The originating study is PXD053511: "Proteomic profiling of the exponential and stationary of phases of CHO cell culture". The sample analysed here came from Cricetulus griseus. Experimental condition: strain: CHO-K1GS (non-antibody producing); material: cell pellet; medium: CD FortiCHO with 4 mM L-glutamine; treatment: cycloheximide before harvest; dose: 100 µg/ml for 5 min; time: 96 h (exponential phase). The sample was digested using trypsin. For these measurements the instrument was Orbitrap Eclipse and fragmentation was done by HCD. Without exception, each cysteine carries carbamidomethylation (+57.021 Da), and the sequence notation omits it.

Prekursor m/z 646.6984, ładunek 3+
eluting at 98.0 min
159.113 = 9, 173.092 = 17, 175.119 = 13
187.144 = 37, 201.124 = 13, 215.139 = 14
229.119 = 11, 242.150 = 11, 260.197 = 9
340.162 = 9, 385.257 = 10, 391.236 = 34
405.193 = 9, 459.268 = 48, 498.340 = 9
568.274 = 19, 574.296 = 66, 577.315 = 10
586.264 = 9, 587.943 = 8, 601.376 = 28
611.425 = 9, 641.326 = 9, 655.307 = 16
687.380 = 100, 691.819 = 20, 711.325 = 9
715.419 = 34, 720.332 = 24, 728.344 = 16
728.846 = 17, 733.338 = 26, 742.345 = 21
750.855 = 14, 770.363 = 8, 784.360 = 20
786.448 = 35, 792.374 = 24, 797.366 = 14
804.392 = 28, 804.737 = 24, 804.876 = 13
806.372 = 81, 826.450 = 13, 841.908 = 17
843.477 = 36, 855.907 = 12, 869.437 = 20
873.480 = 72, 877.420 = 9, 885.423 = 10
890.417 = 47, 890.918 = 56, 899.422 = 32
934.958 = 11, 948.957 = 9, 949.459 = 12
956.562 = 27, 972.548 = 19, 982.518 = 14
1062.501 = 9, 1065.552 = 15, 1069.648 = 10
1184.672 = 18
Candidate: TISPQNIDILQNPLMIK, probability 0.99
Mods: none | Monoisotopic mass: 1937.0656 Da | Explained intensity: 23% | Cleavages seen: 10 of 16 | Protein's organism: Cricetulus griseus | Observed mass: 1937.073 Da
Assigned peaks:
187.144: a(2)
215.139: b(2)
260.197: y(2)
340.162: int(PQN)
391.236: y(3)
568.274: int(PQNID)
601.376: y(5)
641.326: b(6)
715.419: y(6)
826.450: y(7)-NH3
843.477: y(7)
869.437: b(8)
956.562: y(8)
982.518: b(9)
1069.648: y(9)
1184.672: y(10)